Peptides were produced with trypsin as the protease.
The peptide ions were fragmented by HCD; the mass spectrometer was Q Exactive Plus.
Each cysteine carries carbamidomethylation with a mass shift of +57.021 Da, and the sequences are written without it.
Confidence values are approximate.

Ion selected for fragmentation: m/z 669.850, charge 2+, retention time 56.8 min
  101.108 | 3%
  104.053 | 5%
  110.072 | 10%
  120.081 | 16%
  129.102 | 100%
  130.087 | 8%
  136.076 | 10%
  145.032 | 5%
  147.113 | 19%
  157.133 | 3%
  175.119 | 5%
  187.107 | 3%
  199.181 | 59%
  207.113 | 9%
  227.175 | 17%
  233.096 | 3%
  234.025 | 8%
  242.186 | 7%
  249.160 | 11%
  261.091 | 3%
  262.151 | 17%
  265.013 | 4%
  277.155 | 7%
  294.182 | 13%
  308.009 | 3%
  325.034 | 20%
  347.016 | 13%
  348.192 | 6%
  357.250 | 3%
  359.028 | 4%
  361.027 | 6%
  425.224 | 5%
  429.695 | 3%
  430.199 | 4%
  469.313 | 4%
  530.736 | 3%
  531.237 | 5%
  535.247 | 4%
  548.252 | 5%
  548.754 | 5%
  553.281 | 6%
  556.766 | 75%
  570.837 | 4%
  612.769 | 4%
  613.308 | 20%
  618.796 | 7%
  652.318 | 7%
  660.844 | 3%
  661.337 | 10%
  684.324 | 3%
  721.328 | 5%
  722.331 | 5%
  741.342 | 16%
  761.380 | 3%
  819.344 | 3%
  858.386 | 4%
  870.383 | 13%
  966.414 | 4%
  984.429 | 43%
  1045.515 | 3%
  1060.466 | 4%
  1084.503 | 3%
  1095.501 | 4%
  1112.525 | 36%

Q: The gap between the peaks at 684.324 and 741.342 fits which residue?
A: The spacing comes out at 57.018. That corresponds to glycine (G), residue mass 57.021.

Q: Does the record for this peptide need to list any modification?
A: No, none.

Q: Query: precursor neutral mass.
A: Applying (m/z − 1.00728) × 2 yields 1337.685 Da.

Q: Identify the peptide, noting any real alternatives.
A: IIKNEGMGAMFK (0.99)

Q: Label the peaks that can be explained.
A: 147.113 -> y1+, 294.182 -> y2+, 425.224 -> y3+, 553.281 -> y5+, 684.324 -> y6+, 741.342 -> y7+, 870.383 -> y8+, 984.429 -> y9+, 1112.525 -> y10+, 556.766 -> y10++, 613.308 -> y11++, 227.175 -> b2+, 469.313 -> b4+, 1045.515 -> b10+, 129.102 -> y1-H2O+, 130.087 -> y1-NH3+, 277.155 -> y2-NH3+, 966.414 -> y9-H2O+, 1095.501 -> y10-NH3+, 548.252 -> y10-NH3++, 199.181 -> a2+, 660.844 -> precursor-H2O++, 661.337 -> precursor-NH3++, 242.186 -> int. IK, 101.108 -> K immonium, 104.053 -> M immonium, 120.081 -> F immonium, 548.754 -> y10-NH3++ isotope